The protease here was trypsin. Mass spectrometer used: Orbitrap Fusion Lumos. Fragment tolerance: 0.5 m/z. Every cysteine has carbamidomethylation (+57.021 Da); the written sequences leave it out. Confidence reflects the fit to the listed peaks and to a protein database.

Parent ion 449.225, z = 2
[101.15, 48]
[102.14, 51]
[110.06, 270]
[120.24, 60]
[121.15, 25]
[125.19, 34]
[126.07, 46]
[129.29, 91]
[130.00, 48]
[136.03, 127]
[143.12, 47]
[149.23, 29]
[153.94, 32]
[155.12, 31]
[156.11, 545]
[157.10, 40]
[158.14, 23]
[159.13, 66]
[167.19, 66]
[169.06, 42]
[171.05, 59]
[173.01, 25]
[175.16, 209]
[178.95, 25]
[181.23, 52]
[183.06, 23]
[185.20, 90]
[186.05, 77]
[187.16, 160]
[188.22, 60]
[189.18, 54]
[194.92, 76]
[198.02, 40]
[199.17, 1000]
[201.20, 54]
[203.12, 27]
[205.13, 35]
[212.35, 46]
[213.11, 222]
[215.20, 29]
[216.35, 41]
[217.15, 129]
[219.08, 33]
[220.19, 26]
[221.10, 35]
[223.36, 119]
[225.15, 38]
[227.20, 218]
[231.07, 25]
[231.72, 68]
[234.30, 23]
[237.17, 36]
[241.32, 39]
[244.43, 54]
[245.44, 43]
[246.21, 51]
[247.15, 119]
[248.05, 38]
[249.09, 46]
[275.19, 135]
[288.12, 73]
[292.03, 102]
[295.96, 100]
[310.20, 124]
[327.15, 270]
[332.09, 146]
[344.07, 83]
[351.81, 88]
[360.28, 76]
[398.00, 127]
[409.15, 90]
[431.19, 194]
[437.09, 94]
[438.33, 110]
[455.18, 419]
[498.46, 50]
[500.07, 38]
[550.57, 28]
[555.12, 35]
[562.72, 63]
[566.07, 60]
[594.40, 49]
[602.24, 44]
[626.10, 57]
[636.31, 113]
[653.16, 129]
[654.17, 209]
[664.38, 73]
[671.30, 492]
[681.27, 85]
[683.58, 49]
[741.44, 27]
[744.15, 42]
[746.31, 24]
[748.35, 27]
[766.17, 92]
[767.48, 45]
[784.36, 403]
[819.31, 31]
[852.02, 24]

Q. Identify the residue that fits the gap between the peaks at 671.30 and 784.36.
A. With a residue mass of 113.08, leucine or isoleucine (L/I) matches the gap of 113.06.

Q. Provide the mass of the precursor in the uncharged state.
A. Neutral mass: 896.435 Da; formula: (m/z − 1.00728) × 2.

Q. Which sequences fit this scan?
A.
1. ILSEGANGH (confidence 99%)

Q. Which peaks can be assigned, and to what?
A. 110.06 imm. H | 156.11 y1 | 199.17 a2 | 213.11 y2 | 227.20 b2 | 310.20 y3-NH3 | 327.15 y3 | 455.18 y5 | 671.30 y7 | 784.36 y8

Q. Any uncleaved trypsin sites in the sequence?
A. Count: 0.